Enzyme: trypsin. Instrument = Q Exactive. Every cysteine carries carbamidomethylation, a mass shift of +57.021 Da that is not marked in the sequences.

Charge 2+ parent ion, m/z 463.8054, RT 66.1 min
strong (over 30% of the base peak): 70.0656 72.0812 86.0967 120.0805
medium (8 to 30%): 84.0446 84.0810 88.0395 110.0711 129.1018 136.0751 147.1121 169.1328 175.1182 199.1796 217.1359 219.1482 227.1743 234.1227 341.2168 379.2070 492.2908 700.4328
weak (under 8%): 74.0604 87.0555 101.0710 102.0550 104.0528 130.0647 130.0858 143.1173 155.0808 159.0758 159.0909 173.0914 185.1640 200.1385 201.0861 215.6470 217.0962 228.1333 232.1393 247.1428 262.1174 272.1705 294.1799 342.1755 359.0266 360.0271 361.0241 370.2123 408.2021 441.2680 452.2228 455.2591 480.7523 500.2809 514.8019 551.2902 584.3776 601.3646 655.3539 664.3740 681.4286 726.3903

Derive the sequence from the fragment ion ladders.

Given a precursor m/z of 463.8054 and a charge of 2+, the neutral mass equals 925.596 Da.

The y series is read from the C-terminus and starts from water plus a proton (19.018):
y1 147.1121: +128.0943 = K
y 601.3646: +454.2525 = an unassigned stretch
y 700.4328: +99.0682 = V
MH+ minus the last y ion: 226.17 = maybe L/I + L/I

b ions in order from the N-terminus, measured from a proton (1.007):
b2 227.1743: +226.1670 = maybe L/I + L/I
b 681.4286: +454.2543 = an unassigned stretch
Remaining mass between the last b ion and MH+ - H2O: 227.16 = tentatively K + V, order unknown

b 681.4286 plus y 601.3646 differs from the neutral mass plus two protons by 355.18 = an unassigned stretch
b 681.4286 plus y 147.1121 differs from the neutral mass plus two protons by 99.07 = V

Sequence with mass gaps: <226.1670>V<355.18>VK.

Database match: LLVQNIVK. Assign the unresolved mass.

LL weighs 226.168, for the gap of 226.1670.
QNI weighs 355.186, for the gap of 355.18.
The peptide's calculated mass is 925.596 Da.

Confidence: highly likely, 95%
Ions assigned:
  147.1121 y1
  601.3646 y5
  700.4328 y6
  227.1743 b2
  681.4286 b6
  129.1018 y1-H2O
  130.0858 y1-NH3
  199.1796 a2
  341.2168 int(LVQ)
  342.1755 int(VQN)
  455.2591 int(LVQN)
  72.0812 imm(V)
  84.0446 imm(Q-NH3)
  84.0810 imm(K-NH3)
  86.0967 imm(L/I)
  87.0555 imm(N)
  101.0710 imm(Q)